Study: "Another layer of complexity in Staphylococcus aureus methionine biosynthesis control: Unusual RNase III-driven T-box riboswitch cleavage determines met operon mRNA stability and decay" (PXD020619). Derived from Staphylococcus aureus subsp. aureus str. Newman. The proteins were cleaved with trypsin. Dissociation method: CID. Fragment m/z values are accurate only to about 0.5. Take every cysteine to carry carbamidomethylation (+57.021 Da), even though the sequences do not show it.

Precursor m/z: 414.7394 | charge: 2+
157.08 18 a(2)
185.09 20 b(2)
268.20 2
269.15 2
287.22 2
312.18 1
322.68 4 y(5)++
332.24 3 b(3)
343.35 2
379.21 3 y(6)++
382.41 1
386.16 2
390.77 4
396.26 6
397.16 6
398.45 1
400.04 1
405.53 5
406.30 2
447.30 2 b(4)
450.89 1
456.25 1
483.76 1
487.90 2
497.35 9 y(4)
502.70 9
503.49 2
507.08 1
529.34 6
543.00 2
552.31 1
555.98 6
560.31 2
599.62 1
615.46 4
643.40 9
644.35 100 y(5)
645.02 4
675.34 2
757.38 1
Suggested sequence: ALFDLNK(+8.01)
Probability correct: 99%
Modifications: a heavy SILAC label on K7 | Chemical formula: C32[13C]6H61N7[15N]2O11 | Error: +1.2 ppm | Share of listed intensity explained: 62% | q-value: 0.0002 | From protein: Uncharacterized protein SAV1409 (SAV1409, Q99U78)